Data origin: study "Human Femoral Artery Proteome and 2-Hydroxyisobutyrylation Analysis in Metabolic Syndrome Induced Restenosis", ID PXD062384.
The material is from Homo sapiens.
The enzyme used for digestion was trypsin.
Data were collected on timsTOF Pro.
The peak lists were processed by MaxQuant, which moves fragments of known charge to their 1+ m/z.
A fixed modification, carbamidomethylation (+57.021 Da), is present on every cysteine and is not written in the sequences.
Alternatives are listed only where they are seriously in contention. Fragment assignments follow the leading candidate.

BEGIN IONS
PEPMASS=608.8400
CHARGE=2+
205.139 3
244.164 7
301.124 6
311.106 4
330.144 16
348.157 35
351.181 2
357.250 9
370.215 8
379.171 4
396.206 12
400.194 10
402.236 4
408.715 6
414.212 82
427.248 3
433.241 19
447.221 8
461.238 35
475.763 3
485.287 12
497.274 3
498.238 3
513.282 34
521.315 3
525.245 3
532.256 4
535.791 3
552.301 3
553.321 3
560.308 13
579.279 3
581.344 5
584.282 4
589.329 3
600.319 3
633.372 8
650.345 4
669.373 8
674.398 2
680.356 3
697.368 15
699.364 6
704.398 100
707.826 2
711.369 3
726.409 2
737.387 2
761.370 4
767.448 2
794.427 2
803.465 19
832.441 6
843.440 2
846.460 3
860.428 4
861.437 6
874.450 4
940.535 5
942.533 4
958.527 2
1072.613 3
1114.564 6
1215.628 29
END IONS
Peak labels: 244.164 = y2 +PK; 357.250 = y3 +L; 704.398 = y6 +PSY; 803.465 = y7 +V; 402.236 = y7^2; 940.535 = y8 +H; 552.301 = y9^2 +Y; 414.212 = b3 +LYH; 513.282 = b4 +V; 697.368 = b6 +PS; 860.428 = b7 +Y; 535.791 = b9^2 +LP; 589.329 = y5-H2O; 396.206 = b3-H2O; 485.287 = a4; 669.373 = a6; 832.441 = a7; 600.319 = precursor-NH3^2; 330.144 = int. PSY-H2O; 348.157 = int. PSY; 447.221 = int. VPSY; 461.238 = int. PSYL
Rank 1: LYHVPSYLPK
Confidence in the match: 99%
Next best: none close
Modified residues: none
Calculated mass: 1215.6652 Da
Precursor mass error: +0.2 ppm
Intensity explained: 67%
Bonds covered: 8 of 9
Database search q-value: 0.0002
Observed mass: 1215.665 Da